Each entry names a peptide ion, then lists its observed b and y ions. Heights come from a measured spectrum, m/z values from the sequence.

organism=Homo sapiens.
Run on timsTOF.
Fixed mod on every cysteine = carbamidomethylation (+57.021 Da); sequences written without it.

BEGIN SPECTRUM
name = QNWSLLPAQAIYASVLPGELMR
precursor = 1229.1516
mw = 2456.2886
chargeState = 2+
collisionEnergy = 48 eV
m/z (Th),norm. int.,Annotation
516.220,48,b(4)
548.286,35,y(4)
605.308,58,y(5)
629.304,49,b(5)
702.360,90,y(6)
742.388,100,b(6)
815.444,48,y(7)
910.478,24,b(8)
914.513,30,y(8)
1001.545,90,y(9)
1072.582,35,y(10)
1222.658,34,b(11)
1235.645,23,y(11)
1385.721,28,b(12)
1419.766,36,y(13)
1456.758,28,b(13)
1547.825,52,y(14)
END SPECTRUM

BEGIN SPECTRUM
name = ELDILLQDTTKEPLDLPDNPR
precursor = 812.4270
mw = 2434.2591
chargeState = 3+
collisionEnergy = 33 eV
m/z (Th),norm. int.,Annotation
299.651,43,y(5)(2+)
356.193,77,y(6)(2+)
358.161,39,b(3)
386.215,74,y(3)
471.245,46,b(4)
518.775,38,y(9)(2+)
583.296,27,y(10)(2+)
584.329,23,b(5)
598.294,36,y(5)
635.848,64,b(11)(2+)
697.413,38,b(6)
700.369,100,b(12)(2+)
711.378,34,y(6)
826.405,62,y(7)
862.951,51,b(15)(2+)
869.934,35,y(15)(2+)
919.493,30,b(16)(2+)
926.476,80,y(16)(2+)
939.489,27,y(8)
983.018,46,y(17)(2+)
1036.542,32,y(9)
1097.073,41,y(19)(2+)
1142.594,18,b(10)
1270.689,39,b(11)
1399.731,32,b(12)
END SPECTRUM

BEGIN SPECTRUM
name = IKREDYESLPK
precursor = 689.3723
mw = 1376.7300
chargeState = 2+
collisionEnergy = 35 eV
m/z (Th),norm. int.,Annotation
244.166,55,y(2)
357.250,75,y(3)
398.287,65,b(3)
444.282,70,y(4)
527.330,42,b(4)
642.357,43,b(5)
805.420,58,b(6)
934.463,100,b(7)
1021.495,66,b(8)
1134.579,30,b(9)
1136.558,38,y(9)
END SPECTRUM

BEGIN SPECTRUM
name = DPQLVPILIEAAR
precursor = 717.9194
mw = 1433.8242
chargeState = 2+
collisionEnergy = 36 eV
m/z (Th),norm. int.,Annotation
317.193,4,y(3)
341.146,21,b(3)
446.236,9,y(4)
454.230,61,b(4)
553.298,32,b(5)
559.320,5,y(5)
650.351,3,b(6)
672.404,4,y(6)
785.488,5,y(7)
876.519,3,b(8)
882.541,100,y(8)
981.609,23,y(9)
989.603,1,b(9)
1094.693,5,y(10)
1189.683,2,b(11)
1222.752,4,y(11)
END SPECTRUM

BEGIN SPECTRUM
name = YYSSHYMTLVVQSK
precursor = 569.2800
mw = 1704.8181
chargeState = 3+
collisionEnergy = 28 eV
m/z (Th),norm. int.,Annotation
362.203,29,y(3)
461.272,24,y(4)
466.684,39,b(7)(2+)
560.340,19,y(5)
623.284,44,b(10)(2+)
638.257,39,b(5)
673.424,22,y(6)
690.353,100,y(12)(2+)
771.885,26,y(13)(2+)
774.472,16,y(7)
905.512,15,y(8)
932.361,13,b(7)
1033.408,39,b(8)
1146.492,42,b(9)
1205.635,28,y(10)
END SPECTRUM

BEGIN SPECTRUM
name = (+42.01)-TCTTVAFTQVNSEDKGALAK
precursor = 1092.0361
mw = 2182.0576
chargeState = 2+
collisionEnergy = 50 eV
m/z (Th),norm. int.,Annotation
331.234,49,y(3)
405.144,100,b(3)
459.293,46,y(5)
506.192,61,b(4)
587.388,50,y(6)
605.260,54,b(5)
676.297,75,b(6)
823.365,22,b(7)
1032.532,87,y(10)
1131.600,45,y(11)
1151.540,32,b(10)
1259.659,34,y(12)
1360.707,63,y(13)
END SPECTRUM

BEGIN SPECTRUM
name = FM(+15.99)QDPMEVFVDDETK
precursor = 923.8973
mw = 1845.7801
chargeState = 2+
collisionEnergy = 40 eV
m/z (Th),norm. int.,Annotation
248.160,20,y(2)
295.111,32,b(2)
423.170,32,b(3)
492.230,26,y(4)
538.197,100,b(4)
607.257,24,y(5)
635.249,20,b(5)
706.325,45,y(6)
766.290,26,b(6)
853.394,72,y(7)
895.332,16,b(7)
952.462,32,y(8)
994.401,53,b(8)
1081.505,14,y(9)
1141.469,20,b(9)
1212.545,24,y(10)
1240.538,13,b(10)
1309.598,46,y(11)
1424.625,13,y(12)
1552.684,18,y(13)
END SPECTRUM

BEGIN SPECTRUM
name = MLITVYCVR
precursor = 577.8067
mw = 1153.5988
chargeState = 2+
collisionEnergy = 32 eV
m/z (Th),norm. int.,Annotation
245.132,28,b(2)
358.216,35,b(3)
434.218,41,y(3)
597.281,55,y(4)
696.350,32,y(5)
797.397,100,y(6)
910.482,86,y(7)
980.494,27,b(8)
1023.566,41,y(8)
END SPECTRUM

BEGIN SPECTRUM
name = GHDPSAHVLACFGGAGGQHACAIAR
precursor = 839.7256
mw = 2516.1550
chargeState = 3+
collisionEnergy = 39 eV
m/z (Th),norm. int.,Annotation
310.115,76,b(3)
457.728,100,b(9)(2+)
492.246,57,y(9)(2+)
493.246,85,b(10)(2+)
494.199,42,b(5)
565.237,23,b(6)
573.261,76,b(11)(2+)
584.786,73,y(12)(2+)
590.308,98,y(5)
613.296,57,y(13)(2+)
661.345,26,y(6)
686.831,65,y(14)(2+)
702.295,33,b(7)
703.817,60,b(14)(2+)
766.846,57,y(15)(2+)
798.404,22,y(7)
802.364,56,y(16)(2+)
858.906,89,y(17)(2+)
860.386,96,b(18)(2+)
926.463,30,y(8)
976.970,68,y(19)(2+)
1012.489,35,y(20)(2+)
1040.505,35,y(10)
1056.005,61,y(21)(2+)
1104.531,28,y(22)(2+)
1162.045,48,y(23)(2+)
1372.654,21,y(14)
1406.627,23,b(14)
1477.664,73,b(15)
END SPECTRUM